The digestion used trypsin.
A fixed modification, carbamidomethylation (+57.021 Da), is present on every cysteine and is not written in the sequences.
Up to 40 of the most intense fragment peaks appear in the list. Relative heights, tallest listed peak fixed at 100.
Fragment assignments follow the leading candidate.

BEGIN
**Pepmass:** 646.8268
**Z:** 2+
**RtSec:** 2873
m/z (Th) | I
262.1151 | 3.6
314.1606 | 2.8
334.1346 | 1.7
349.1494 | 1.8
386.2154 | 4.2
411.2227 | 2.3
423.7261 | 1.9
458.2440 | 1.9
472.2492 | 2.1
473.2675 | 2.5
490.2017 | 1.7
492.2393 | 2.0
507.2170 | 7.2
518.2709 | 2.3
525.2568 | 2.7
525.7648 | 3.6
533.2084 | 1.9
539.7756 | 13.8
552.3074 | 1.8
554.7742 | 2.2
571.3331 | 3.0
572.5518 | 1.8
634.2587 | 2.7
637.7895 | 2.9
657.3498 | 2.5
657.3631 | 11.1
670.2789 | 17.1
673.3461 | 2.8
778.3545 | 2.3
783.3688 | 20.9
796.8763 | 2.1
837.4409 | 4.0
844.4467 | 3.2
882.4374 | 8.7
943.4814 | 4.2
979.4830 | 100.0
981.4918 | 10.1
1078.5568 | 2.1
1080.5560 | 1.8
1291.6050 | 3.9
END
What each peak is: 411.2227 b4, 490.2017 y4-NH3, 507.2170 y4, 539.7756 y9²⁺, 670.2789 y5, 783.3688 y6, 882.4374 y7, 979.4830 y8, 1078.5568 y9
Best hit: DVVPVLYEACK
Match confidence: 99%
Intensity explained: 64% | Cleavages seen: 6 of 10 | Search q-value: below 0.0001 | Measured neutral mass: 1291.639 Da